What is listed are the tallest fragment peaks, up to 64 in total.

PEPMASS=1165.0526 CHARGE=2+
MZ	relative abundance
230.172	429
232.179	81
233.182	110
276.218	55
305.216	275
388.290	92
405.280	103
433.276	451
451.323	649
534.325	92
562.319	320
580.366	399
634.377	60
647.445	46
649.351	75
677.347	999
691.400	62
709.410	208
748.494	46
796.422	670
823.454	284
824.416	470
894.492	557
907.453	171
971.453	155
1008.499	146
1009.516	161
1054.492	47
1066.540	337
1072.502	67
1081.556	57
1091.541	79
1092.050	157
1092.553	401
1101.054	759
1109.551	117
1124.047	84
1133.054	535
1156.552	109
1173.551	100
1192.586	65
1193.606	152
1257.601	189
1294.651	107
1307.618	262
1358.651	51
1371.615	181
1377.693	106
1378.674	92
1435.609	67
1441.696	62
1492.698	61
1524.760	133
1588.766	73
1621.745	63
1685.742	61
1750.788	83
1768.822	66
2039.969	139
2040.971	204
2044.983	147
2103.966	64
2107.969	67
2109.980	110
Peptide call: (tmtpro)-QEDFM(ox)TTM(ox)DANEEK(tmtpro)
Probability correct: 99%
Matched intensity: 68%
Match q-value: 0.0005
Measured neutral mass: 2328.091 Da
Order taken from the database: none
Peak labels: whole tag at 305.22; a1 at 405.28; b1 at 433.28; y1 at 451.32; a2 at 534.33; b2 at 562.32; y2 at 580.37; a3 at 649.35; b3 at 677.35; y3-H2O at 691.40; y3 at 709.41; a4 at 796.42; y4 at 823.45; b4 at 824.42; y5 at 894.49; b5-CH4SO at 907.45; b5 at 971.45; b6-CH4SO at 1008.50; y6 at 1009.52; b6-H2O at 1054.49; b6 at 1072.50; y7-CH4SO at 1092.55; b7-CH4SO at 1109.55; parent-CH4SO^2 at 1133.05; y7 at 1156.55; b7 at 1173.55; y8-CH4SO at 1193.61; y8 at 1257.60; y9-CH4SO at 1294.65; y9 at 1358.65; b9-CH4SO at 1371.62; b9 at 1435.61; y10-CH4SO at 1441.70; y11-CH4SO at 1588.77; b12-CH4SO at 1685.74

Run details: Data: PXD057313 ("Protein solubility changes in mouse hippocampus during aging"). Species of origin: Mus musculus. The study examines how protein solubility changes in the mouse hippocampus during aging, profiling soluble and insoluble protein fractions. Samples from different ages and fractions were labelled with 18-plex TMT, pooled, and fractionated by basic pH reverse phase chromatography, so each run holds all conditions. Hippocampal tissue fractions run on short gels, in-gel trypsin digestion, TMT18-plex labelling, pooled, basic pH RP fractionation, nano C18 90 min gradient LC-MS/MS on Orbitrap Exploris 480, data-dependent HCD. The sample: run type: fraction series; material: hippocampus; fraction: 15. Proteolytic enzyme: trypsin. The mass spectrometer used was Orbitrap Exploris 480, with HCD as the fragmentation method.